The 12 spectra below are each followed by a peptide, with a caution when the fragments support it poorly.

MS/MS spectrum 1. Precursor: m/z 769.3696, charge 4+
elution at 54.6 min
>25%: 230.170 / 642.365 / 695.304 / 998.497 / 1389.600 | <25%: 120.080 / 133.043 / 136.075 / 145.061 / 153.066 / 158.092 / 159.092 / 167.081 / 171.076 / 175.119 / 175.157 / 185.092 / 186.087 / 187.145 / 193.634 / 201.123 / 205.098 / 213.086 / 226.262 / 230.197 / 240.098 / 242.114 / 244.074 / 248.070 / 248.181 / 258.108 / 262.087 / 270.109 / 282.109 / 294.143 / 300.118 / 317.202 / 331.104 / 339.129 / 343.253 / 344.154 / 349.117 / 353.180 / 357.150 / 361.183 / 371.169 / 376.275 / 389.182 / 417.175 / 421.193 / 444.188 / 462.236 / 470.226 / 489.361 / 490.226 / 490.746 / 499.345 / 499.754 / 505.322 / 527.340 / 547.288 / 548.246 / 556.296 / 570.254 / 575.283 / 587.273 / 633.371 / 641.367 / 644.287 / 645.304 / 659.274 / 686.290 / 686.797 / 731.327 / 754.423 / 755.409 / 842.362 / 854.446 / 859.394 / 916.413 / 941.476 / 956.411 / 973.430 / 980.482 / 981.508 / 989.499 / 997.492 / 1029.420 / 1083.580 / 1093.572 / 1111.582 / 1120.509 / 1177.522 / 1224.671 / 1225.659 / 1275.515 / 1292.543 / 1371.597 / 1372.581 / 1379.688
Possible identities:
1. (+229.16)-SPLDPDSGLLSC(+57.02)TLPN(+0.98)GFGGQSGPEGER (prob. 90%)
Mods: a TMT 6/10/11-plex tag on the N-terminus, carbamidomethylation on C12 and deamidation on N16; Elemental formula: C127[13C]4H205N34[15N]O48S; Observed mass: 3073.449 Da
Peak assignments:
175.119,y1 +R
361.183,y3 +GE
490.226,y4 +E
587.273,y5 +P
294.143,y5²⁺
731.327,y7 +SG
859.394,y8 +Q
916.413,y9 +G
973.430,y10 +G
1120.509,y11 +F
1177.522,y12 +G
1292.543,y13 +N(+0.98)
1389.600,y14 +P
695.304,y14²⁺
317.202,b1 +(+229.16)-S
527.340,b3 +PL
642.365,b4 +D
854.446,b6 +PD
941.476,b7 +S
998.497,b8 +G
1111.582,b9 +L
1224.671,b10 +L
158.092,y1-NH3
344.154,y3-NH3
570.254,y5-NH3
842.362,y8-NH3
421.193,y8-H2O²⁺
956.411,y10-NH3
1275.515,y13-NH3
1371.597,y14-H2O
1372.581,y14-NH3
686.797,y14-NH3²⁺
980.482,b8-H2O
1093.572,b9-H2O
499.345,a3
1083.580,a9
145.061,internal-SG
185.092,internal-DP-CO
186.087,internal-GQ
201.123,internal-LS
205.098,internal-GF
213.086,internal-DP
242.114,internal-SGP
244.074,internal-C(+57.02)T-H2O
248.070,internal-SC(+57.02)
262.087,internal-C(+57.02)T
270.109,internal-PN(+0.98)G
282.109,internal-PDS-H2O
300.118,internal-PDS
331.104,internal-SC(+57.02)T-H2O
349.117,internal-SC(+57.02)T
417.175,internal-PN(+0.98)GF
470.226,internal-PDSGL
120.080,immonium F
133.043,immonium C(cam)
230.170,tag ion

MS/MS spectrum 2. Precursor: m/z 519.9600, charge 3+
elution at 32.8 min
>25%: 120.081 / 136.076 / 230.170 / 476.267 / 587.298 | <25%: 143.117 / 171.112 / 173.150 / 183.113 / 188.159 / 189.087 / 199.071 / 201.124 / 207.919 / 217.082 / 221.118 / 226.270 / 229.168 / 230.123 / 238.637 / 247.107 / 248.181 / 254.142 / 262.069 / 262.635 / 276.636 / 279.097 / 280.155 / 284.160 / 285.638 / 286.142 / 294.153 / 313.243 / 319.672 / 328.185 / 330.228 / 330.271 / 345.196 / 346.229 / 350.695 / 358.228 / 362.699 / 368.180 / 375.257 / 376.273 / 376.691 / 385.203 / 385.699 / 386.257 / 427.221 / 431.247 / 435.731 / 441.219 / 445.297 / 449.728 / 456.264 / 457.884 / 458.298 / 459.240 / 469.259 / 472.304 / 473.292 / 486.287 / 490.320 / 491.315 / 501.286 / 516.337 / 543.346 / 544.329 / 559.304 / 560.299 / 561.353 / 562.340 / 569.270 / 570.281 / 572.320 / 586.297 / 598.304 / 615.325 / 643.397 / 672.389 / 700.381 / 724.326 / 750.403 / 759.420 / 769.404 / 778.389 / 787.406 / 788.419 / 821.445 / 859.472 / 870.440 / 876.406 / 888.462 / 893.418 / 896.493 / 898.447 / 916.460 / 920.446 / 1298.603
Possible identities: no reliable match
Observed mass: 1556.858 Da

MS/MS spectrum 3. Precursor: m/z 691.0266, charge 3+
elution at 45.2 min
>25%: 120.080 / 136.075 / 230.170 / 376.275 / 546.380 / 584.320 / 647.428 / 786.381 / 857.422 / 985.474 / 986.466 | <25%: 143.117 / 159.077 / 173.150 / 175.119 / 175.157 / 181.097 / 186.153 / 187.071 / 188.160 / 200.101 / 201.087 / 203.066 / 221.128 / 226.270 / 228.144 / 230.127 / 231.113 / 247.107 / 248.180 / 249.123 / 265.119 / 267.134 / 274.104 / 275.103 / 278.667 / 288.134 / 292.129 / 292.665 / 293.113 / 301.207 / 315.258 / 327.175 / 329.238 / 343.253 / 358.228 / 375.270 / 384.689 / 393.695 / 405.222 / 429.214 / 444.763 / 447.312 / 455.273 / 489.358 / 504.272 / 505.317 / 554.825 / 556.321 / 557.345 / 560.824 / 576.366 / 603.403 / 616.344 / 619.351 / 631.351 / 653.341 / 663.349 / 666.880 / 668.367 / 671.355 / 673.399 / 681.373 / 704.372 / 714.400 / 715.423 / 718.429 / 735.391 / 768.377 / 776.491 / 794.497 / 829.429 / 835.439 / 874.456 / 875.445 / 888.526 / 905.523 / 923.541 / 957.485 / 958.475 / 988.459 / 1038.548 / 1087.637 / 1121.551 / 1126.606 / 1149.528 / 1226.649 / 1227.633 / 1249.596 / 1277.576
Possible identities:
1. (+229.16)-AGPESDAQ(+0.98)YQFTGIK(+229.16) (prob. 65%)
2. (+229.16)-AGPESDAQYQ(+0.98)FTGIK(+229.16) (prob. 30%)
Localization is not certain.
Observed mass: 2070.058 Da
Peak assignments for the first candidate:
376.275,y1 +K(+229.16)
489.358,y2 +I
546.380,y3 +G
647.428,y4 +T
794.497,y5 +F
301.207,b1 +(+229.16)-A
358.228,b2 +G
584.320,b4 +PE
671.355,b5 +S
786.381,b6 +D
857.422,b7 +A
986.466,b8 +Q(+0.98)
1149.528,b9 +Y
1277.576,b10 +Q
776.491,y5-H2O
905.523,y6-NH3
653.341,b5-H2O
768.377,b6-H2O
829.429,a7
159.077,internal-TG
187.071,internal-DA
201.087,internal-AQ(+0.98)
203.066,internal-SD
221.128,internal-FT-CO
231.113,internal-FT-H2O
249.123,internal-FT
265.119,internal-Q(+0.98)Y-CO
274.104,internal-SDA
292.129,internal-YQ
293.113,internal-Q(+0.98)Y
120.080,immonium F
136.075,immonium Y
230.170,tag ion

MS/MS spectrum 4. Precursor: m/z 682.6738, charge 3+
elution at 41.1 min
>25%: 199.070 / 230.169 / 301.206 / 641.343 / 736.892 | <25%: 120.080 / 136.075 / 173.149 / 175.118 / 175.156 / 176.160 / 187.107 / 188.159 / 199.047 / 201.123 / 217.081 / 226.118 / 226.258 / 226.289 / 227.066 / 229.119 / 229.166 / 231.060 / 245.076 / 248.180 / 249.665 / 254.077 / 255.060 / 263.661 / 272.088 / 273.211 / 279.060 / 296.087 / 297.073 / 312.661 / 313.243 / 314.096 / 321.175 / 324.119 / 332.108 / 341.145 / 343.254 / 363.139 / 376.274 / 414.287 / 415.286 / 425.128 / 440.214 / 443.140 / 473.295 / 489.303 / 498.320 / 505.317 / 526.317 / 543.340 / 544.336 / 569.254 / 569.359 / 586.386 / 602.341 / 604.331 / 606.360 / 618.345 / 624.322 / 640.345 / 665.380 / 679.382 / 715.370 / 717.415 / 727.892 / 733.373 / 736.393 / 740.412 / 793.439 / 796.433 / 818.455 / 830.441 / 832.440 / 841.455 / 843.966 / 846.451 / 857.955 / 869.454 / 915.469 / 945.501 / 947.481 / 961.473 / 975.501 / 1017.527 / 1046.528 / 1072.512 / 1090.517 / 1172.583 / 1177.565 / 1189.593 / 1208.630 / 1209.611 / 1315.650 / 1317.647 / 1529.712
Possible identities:
1. (+229.16)-APQDVEMK(+229.16)DLEDES(-18.01) (prob. 65%)
2. (+229.16)-APQDVEMK(+229.16)DLEDE(-18.01)S (prob. 25%)
Localization is not certain.
Observed mass: 2045.000 Da
Peak assignments for the first candidate:
217.081,y2 +ES(-18.01)
332.108,y3 +D
1177.565,y8
301.206,b1 +(+229.16)-A
526.317,b3 +PQ
641.343,b4 +D
740.412,b5 +V
869.454,b6 +E
679.382,b8²⁺ +MK(+229.16)
736.892,b9²⁺ +D
793.439,b10²⁺ +L
857.955,b11²⁺ +E
915.469,b12²⁺ +D
199.070,y2-H2O
314.096,y3-H2O
443.140,y4-H2O
624.322,b4-NH3
727.892,b9-H2O²⁺
273.211,a1
498.320,a3
841.455,a6
201.123,internal-VE-CO
226.118,internal-PQ
227.066,internal-ED-H2O
229.119,internal-VE
245.076,internal-ED
341.145,internal-PQD
440.214,internal-PQDV
489.303,internal-MK(+229.16)
569.254,internal-PQDVE
604.331,internal-MK(+229.16)D
618.345,internal-EMK(+229.16)
717.415,internal-VEMK(+229.16)
733.373,internal-EMK(+229.16)D
230.169,tag ion

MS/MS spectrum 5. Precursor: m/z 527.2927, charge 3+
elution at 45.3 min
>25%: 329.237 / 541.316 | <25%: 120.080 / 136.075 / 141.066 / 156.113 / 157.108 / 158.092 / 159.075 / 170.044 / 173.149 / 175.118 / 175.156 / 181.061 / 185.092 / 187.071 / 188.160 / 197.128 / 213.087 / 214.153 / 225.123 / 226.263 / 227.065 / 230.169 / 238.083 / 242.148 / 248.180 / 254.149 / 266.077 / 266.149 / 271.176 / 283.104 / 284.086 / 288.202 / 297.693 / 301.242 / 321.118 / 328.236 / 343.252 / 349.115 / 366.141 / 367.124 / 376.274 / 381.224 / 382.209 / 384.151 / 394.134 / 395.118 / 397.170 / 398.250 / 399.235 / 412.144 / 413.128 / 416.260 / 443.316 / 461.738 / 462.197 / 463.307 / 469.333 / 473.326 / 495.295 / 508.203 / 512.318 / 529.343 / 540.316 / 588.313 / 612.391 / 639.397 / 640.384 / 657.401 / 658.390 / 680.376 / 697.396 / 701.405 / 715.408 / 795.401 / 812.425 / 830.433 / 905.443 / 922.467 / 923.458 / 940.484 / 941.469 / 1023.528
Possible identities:
1. (+229.16)-VPDVQD(-18.01)GELQLR (prob. 85%)
Mods: a TMT 6/10/11-plex tag on the N-terminus and dehydration on D6; Elemental formula: C66[13C]4H115N18[15N]O22; Observed mass: 1578.856 Da
Peak assignments:
175.118,y1 +R
288.202,y2 +L
416.260,y3 +Q
529.343,y4 +L
658.390,y5 +E
715.408,y6 +G
812.425,y7 +D(-18.01)
940.484,y8 +Q
329.237,b1 +(+229.16)-V
541.316,b3 +PD
640.384,b4 +V
157.108,y1-H2O
158.092,y1-NH3
271.176,y2-NH3
398.250,y3-H2O
399.235,y3-NH3
512.318,y4-NH3
697.396,y6-H2O
795.401,y7-NH3
923.458,y8-NH3
461.738,y8-H2O²⁺
301.242,a1
612.391,a4
159.075,internal-GE-CO
185.092,internal-PD-CO
187.071,internal-GE
213.087,internal-PD
214.153,internal-LQ-CO
242.148,internal-LQ
266.077,internal-D(-18.01)GE-H2O
283.104,internal-QD(-18.01)G
284.086,internal-D(-18.01)GE
397.170,internal-D(-18.01)GEL
412.144,internal-QD(-18.01)GE
230.169,tag ion

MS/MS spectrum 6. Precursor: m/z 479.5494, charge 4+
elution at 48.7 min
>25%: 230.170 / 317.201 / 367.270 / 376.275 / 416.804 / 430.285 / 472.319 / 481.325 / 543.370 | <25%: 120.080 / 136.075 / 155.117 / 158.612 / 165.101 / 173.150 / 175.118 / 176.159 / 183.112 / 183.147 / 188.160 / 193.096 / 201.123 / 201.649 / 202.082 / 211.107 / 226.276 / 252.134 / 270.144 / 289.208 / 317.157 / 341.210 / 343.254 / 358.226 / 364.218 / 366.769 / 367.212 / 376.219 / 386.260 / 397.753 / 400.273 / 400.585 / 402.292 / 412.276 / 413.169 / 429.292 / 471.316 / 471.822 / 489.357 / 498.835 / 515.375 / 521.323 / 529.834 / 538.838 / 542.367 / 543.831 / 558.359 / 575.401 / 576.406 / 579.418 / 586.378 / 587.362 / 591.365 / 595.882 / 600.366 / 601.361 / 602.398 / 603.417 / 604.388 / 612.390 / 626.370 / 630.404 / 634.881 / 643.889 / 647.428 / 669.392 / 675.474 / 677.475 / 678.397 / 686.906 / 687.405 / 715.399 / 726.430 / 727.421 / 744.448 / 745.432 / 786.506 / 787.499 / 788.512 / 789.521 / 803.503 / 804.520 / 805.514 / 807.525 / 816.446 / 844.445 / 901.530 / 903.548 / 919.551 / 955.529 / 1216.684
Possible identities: no confident match
Observed mass: 1914.168 Da

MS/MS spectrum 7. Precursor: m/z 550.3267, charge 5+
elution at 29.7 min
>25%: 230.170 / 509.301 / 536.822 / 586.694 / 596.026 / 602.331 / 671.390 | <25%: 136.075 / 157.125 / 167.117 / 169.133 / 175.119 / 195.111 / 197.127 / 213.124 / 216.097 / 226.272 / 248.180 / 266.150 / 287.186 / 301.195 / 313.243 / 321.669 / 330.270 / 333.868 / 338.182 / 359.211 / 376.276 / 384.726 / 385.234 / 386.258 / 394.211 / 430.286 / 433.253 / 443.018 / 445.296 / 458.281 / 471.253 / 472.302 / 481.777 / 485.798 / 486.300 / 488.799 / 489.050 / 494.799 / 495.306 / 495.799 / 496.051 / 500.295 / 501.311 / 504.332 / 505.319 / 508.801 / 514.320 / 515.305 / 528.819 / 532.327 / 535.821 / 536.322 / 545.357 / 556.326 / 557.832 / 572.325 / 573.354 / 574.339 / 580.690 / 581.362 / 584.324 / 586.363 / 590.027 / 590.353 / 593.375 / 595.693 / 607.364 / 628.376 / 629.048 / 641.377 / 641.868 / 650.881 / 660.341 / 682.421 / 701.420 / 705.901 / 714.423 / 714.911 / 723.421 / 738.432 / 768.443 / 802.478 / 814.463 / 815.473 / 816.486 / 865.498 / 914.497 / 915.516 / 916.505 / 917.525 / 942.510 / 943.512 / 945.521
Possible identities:
1. (+229.16)-EVDSK(+229.16)PVSQK(+229.16)PPPPS(-18.01)EK(+229.16) (prob. 85%)
Mods: a TMT 6/10/11-plex tag on the N-terminus, a TMT 6/10/11-plex tag on K5, a TMT 6/10/11-plex tag on K10, dehydration on S15 and a TMT 6/10/11-plex tag on K17; Elemental formula: C113[13C]16H211N25[15N]4O35; Observed mass: 2746.597 Da
Peak assignments:
376.276,y1 +K(+229.16)
505.319,y2 +E
574.339,y3 +S(-18.01)
671.390,y4 +P
768.443,y5 +P
384.726,y5²⁺
865.498,y6 +P
433.253,y6²⁺
481.777,y7²⁺ +P
359.211,b1 +(+229.16)-E
458.281,b2 +V
660.341,b4 +DS
509.301,b5²⁺ +K(+229.16)
557.832,b6²⁺ +P
607.364,b7²⁺ +V
650.881,b8²⁺ +S
714.911,b9²⁺ +Q
596.026,b10³⁺ +K(+229.16)
628.376,b11³⁺ +P
556.326,y3-H2O
945.521,y7-NH3
500.295,b5-H2O²⁺
641.868,b8-H2O²⁺
705.901,b9-H2O²⁺
430.286,a2
167.117,internal-PP-CO
169.133,internal-PV-CO
195.111,internal-PP
197.127,internal-PV
216.097,internal-SQ
445.296,internal-SK(+229.16)
573.354,internal-SQK(+229.16)
230.170,tag ion

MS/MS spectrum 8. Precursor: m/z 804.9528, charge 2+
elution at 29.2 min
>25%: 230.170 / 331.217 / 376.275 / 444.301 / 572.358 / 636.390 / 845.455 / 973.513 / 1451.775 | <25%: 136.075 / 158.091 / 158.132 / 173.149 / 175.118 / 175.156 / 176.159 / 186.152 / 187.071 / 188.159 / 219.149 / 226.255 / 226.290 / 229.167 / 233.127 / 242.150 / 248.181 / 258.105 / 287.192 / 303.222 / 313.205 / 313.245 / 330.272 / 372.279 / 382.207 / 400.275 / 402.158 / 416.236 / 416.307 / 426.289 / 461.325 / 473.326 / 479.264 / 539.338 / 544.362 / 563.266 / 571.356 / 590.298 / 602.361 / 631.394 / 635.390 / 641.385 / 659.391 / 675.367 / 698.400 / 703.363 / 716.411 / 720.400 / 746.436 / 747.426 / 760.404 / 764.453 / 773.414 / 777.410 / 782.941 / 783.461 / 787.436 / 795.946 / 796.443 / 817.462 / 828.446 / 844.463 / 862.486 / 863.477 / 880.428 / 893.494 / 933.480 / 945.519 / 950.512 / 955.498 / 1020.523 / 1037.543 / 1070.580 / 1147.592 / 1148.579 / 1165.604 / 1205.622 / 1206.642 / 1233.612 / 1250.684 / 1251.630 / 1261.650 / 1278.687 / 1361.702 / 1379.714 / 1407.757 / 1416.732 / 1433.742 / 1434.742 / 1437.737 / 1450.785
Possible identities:
1. (+229.16)-TIQSGEQPYK(+229.16) (prob. 99%)
Mods: a TMT 6/10/11-plex tag on the N-terminus and a TMT 6/10/11-plex tag on K10; Elemental formula: C66[13C]8H119N15[15N]2O22; Observed mass: 1607.891 Da
Peak assignments:
376.275,y1 +K(+229.16)
539.338,y2 +Y
636.390,y3 +P
764.453,y4 +Q
893.494,y5 +E
950.512,y6 +G
1037.543,y7 +S
1165.604,y8 +Q
1278.687,y9 +I
331.217,b1 +(+229.16)-T
444.301,b2 +I
572.358,b3 +Q
659.391,b4 +S
716.411,b5 +G
845.455,b6 +E
973.513,b7 +Q
746.436,y4-H2O
747.426,y4-NH3
933.480,y6-NH3
1020.523,y7-NH3
1147.592,y8-H2O
1148.579,y8-NH3
1261.650,y9-NH3
426.289,b2-H2O
641.385,b4-H2O
698.400,b5-H2O
955.498,b7-H2O
303.222,a1
416.307,a2
544.362,a3
631.394,a4
817.462,a6
945.519,a7
795.946,p-H2O²⁺
796.443,p-NH3²⁺
187.071,internal-GE
242.150,internal-IQ
258.105,internal-EQ
136.075,immonium Y
230.170,tag ion

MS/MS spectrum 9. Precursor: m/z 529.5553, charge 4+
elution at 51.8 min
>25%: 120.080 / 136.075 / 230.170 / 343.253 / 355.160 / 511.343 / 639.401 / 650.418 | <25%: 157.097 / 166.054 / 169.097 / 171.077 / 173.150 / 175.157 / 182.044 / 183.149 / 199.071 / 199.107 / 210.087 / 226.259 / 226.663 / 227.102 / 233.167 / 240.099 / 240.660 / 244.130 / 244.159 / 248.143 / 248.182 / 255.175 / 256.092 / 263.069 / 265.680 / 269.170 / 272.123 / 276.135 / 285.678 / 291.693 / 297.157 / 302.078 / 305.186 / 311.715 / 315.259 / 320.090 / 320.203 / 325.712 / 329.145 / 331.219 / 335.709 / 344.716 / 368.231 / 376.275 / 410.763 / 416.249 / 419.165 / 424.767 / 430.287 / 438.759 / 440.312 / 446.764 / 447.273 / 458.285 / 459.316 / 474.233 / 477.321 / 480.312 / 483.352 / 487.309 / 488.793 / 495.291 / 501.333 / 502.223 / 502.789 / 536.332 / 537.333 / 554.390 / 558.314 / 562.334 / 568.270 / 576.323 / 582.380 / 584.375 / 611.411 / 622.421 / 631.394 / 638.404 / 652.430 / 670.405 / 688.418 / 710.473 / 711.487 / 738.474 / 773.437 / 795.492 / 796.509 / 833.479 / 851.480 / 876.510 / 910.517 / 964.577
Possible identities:
1. (+229.16)-LHGLPEQFLYGT(-18.01)ATK(+229.16) (prob. 75%)
2. (+229.16)-LHGLPEQFLYGTAT(-18.01)K(+229.16) (prob. 10%)
Localization is not certain.
Observed mass: 2114.192 Da
Peak assignments for the first candidate:
376.275,y1 +K(+229.16)
477.321,y2 +T
631.394,y4 +T(-18.01)A
688.418,y5 +G
344.716,y5²⁺
851.480,y6 +Y
343.253,b1 +(+229.16)-L
480.312,b2 +H
240.660,b2²⁺
537.333,b3 +G
269.170,b3²⁺
650.418,b4 +L
325.712,b4²⁺
876.510,b6 +PE
438.759,b6²⁺
502.789,b7²⁺ +Q
576.323,b8²⁺ +F
459.316,y2-H2O
265.680,y3-H2O²⁺
670.405,y5-H2O
335.709,y5-H2O²⁺
315.259,a1
622.421,a4
355.160,internal-PEQ
120.080,immonium F
136.075,immonium Y
230.170,tag ion

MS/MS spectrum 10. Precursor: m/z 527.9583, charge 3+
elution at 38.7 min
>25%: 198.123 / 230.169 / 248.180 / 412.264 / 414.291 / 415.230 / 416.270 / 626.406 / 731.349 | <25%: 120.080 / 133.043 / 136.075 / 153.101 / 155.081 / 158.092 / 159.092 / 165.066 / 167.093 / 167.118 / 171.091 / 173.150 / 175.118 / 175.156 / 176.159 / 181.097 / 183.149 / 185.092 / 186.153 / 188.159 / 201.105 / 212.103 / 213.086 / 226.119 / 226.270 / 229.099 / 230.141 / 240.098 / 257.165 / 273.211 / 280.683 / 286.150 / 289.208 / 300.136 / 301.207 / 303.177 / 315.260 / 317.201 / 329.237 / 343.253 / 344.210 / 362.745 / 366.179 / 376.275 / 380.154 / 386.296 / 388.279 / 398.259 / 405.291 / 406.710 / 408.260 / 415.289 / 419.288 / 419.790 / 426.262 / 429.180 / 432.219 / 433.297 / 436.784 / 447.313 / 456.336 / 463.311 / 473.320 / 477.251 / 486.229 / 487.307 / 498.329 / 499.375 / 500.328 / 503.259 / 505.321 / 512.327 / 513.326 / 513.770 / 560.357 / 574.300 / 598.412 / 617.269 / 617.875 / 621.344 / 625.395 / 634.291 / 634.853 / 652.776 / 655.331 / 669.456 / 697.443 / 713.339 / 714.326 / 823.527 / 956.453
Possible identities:
1. (+229.16)-SVPLAT(-18.01)APMAEQR (prob. 90%)
Mods: a TMT 6/10/11-plex tag on the N-terminus and dehydration on T6; Elemental formula: C66[13C]4H117N18[15N]O20S; Observed mass: 1580.853 Da
Peak assignments:
175.118,y1 +R
303.177,y2 +Q
432.219,y3 +E
503.259,y4 +A
634.291,y5 +M
731.349,y6 +P
366.179,y6²⁺
956.453,y9 +AT(-18.01)A
317.201,b1 +(+229.16)-S
416.270,b2 +V
513.326,b3 +P
626.406,b4 +L
697.443,b5 +A
158.092,y1-NH3
286.150,y2-NH3
486.229,y4-NH3
617.269,y5-NH3
713.339,y6-H2O
714.326,y6-NH3
398.259,b2-H2O
289.208,a1
388.279,a2
598.412,a4
226.119,internal-AT(-18.01)A
300.136,internal-APM
429.180,internal-PMAE
230.169,tag ion

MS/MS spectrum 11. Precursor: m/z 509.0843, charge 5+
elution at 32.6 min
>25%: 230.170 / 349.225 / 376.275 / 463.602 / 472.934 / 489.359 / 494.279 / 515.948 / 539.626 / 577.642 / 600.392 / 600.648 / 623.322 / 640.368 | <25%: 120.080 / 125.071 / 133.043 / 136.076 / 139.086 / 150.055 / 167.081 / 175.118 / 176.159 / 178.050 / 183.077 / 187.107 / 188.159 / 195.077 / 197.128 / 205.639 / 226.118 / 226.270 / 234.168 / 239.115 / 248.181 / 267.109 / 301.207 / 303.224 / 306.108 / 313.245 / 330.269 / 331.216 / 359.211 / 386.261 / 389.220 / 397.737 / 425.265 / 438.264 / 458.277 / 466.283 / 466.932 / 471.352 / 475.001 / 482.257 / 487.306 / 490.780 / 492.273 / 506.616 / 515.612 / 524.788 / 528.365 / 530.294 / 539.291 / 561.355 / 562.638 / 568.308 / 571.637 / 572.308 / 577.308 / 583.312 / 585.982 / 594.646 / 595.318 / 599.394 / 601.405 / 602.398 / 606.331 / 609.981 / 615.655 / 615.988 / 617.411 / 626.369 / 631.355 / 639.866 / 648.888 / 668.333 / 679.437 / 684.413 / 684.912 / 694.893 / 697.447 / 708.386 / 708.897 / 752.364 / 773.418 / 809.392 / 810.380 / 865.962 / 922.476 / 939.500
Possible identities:
1. (+229.16)-TYEEGLK(+229.16)HEANNPQ(-17.03)LK(+229.16) (prob. 65%)
Observed mass: 2540.385 Da
Peak assignments:
376.275,y1 +K(+229.16)
489.359,y2 +L
600.392,y3 +Q(-17.03)
697.447,y4 +P
349.225,y4²⁺
331.216,b1 +(+229.16)-T
494.279,b2 +Y
623.322,b3 +E
752.364,b4 +E
809.392,b5 +G
922.476,b6 +L
640.368,b7²⁺ +K(+229.16)
708.897,b8²⁺ +H
472.934,b8³⁺
773.418,b9²⁺ +E
515.948,b9³⁺
539.626,b10³⁺ +A
865.962,b11²⁺ +N
577.642,b11³⁺
615.655,b12³⁺ +N
471.352,y2-H2O
679.437,y4-H2O
397.737,y5-NH3²⁺
303.224,a1
466.283,a2
239.115,internal-HE-CO
267.109,internal-HE
136.076,immonium Y
230.170,tag ion
615.988,b12³⁺ 13C

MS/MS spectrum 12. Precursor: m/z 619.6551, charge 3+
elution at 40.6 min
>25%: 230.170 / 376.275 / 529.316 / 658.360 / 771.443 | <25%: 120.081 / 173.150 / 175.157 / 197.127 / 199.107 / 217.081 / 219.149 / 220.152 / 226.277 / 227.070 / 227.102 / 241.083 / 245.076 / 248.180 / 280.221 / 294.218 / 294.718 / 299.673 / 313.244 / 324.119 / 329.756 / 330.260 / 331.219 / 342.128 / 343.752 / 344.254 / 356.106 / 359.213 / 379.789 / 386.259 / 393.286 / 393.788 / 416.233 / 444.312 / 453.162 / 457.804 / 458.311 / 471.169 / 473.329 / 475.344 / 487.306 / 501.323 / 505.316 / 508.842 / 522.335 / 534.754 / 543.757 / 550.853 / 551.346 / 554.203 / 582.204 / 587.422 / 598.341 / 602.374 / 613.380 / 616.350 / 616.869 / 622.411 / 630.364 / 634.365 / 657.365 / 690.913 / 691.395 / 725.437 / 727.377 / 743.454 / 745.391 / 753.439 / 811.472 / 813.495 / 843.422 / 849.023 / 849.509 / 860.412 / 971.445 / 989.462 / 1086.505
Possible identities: none found
Observed mass: 1855.943 Da

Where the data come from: The sample under study is from Homo sapiens. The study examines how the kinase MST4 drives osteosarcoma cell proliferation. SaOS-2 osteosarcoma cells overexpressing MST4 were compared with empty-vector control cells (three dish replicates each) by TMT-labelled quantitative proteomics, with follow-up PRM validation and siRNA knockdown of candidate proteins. Recorded for this sample: strain: SaOS-2; material: osteosarcoma cells; tmt mix: MST4 overexpression and empty vector control, three replicates each. Digestion enzyme: trypsin. The spectra come from Orbitrap Fusion, and fragmentation was by HCD.